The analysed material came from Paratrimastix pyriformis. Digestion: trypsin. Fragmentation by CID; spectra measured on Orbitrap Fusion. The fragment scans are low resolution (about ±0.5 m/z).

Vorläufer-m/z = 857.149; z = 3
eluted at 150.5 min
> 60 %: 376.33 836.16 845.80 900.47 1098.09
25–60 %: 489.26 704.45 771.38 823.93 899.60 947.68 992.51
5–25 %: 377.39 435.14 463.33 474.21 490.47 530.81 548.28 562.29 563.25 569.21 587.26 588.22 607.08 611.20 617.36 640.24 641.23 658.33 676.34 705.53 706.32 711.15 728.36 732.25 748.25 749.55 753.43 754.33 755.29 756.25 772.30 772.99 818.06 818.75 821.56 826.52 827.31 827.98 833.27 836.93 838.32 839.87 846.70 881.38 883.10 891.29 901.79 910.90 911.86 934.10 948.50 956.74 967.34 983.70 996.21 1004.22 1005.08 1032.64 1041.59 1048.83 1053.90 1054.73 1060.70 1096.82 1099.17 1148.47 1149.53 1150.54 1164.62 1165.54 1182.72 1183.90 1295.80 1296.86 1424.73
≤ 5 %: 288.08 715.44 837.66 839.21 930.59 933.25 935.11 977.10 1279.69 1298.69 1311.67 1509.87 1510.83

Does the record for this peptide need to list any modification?
Yes, the peptide has a TMT 6/10/11-plex tag on K22.

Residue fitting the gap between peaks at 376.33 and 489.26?
Observed difference: 112.93. Matching residue: leucine or isoleucine (L/I). Residue mass: 113.08.

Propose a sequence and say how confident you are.
1) SASDLLALQPAETLVINESQLK(+229.16): high

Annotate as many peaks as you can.
y1 = 376.33; y2 = 489.26; y3 = 617.36; y4 = 704.45; y5 = 833.27; y7 = 1060.70; y7(2+) = 530.81; y13(2+) = 836.16; y14(2+) = 900.47; y15(2+) = 956.74; y16(2+) = 992.51; y17(2+) = 1048.83; b5 = 474.21; b6 = 587.26; b7 = 658.33; b8 = 771.38; b9 = 899.60; b15 = 1509.87; b15(2+) = 755.29; b19(2+) = 977.10; y6-NH3 = 930.59; b6-H2O = 569.21; b8-H2O = 753.43; b9-H2O = 881.38; b13-H2O = 1279.69; b7-H2O or b13-H2O(2+) = 640.24; y6 or y15-H2O(2+) = 947.68; y1 isotope = 377.39; b6 isotope = 588.22; y4 isotope = 705.53; b8-H2O isotope = 754.33; b8 isotope = 772.30; b15 isotope = 1510.83

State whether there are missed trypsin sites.
Zero missed sites.

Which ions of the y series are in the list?
y1, y2, y3, y4, y5, y7, y13, y14, y15, y16 and y17.